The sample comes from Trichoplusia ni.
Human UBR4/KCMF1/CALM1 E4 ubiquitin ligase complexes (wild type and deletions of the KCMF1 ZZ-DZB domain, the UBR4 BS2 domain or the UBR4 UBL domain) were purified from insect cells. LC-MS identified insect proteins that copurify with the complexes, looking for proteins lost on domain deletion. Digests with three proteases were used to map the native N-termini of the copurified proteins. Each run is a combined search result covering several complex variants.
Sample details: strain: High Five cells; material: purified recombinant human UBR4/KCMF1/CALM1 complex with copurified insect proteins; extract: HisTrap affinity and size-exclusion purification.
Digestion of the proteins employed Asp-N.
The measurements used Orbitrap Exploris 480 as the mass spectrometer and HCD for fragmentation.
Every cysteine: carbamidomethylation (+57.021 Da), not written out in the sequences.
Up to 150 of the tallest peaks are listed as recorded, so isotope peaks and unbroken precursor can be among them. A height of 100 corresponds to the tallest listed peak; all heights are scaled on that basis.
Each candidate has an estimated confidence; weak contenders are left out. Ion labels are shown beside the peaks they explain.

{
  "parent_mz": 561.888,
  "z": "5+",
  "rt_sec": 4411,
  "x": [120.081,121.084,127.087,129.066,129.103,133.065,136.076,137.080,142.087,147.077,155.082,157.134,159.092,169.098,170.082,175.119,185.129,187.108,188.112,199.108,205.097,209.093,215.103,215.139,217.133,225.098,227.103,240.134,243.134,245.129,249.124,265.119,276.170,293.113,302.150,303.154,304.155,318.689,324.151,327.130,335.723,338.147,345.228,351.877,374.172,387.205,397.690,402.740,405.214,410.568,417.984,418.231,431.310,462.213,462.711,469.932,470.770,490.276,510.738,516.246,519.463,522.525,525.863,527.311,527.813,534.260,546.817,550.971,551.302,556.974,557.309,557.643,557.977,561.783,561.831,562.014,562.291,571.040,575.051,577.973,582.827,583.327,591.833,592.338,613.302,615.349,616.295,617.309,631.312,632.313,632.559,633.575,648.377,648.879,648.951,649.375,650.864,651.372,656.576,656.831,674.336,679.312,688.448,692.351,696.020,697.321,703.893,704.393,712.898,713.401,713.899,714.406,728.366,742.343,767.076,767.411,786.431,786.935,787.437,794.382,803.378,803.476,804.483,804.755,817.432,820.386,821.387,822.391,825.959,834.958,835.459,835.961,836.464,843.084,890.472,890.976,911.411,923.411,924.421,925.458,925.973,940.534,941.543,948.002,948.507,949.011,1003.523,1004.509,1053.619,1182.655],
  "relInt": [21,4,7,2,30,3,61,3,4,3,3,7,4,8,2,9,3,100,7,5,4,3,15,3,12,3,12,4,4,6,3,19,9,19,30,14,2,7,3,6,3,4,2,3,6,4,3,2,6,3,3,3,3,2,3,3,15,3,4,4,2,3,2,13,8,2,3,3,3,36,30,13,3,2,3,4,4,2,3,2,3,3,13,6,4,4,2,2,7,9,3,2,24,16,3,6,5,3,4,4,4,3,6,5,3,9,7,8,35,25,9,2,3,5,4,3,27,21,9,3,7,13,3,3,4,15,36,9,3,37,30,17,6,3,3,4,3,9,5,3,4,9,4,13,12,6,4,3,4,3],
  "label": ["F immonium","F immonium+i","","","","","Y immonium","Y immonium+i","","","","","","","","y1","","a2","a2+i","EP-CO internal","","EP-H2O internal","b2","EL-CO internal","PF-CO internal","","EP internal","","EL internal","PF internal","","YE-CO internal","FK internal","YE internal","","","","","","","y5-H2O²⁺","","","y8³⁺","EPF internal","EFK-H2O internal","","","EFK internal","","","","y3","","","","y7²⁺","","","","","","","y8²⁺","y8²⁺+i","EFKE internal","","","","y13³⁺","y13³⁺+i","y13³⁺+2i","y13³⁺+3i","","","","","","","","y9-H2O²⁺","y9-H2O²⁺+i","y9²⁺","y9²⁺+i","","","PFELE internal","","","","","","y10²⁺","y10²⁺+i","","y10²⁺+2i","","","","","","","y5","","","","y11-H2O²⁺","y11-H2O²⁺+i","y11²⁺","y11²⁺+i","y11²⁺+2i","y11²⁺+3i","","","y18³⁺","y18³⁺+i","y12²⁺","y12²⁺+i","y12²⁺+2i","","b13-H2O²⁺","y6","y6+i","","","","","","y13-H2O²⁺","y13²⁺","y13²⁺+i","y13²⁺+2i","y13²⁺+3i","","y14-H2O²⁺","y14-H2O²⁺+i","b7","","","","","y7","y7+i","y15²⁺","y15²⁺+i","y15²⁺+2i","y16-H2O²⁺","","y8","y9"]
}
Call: DVYEFKEPEPFELELHDEKKKR
Conf.: 0.99
Mods: none; Theoretical neutral mass: 2804.4021 Da; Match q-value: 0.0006; Observed mass: 2804.404 Da; Termini: one end was not made by the enzyme; Order taken from the database: D1-V2, Y3-E4, F5-E7, P8-E9, E18-K19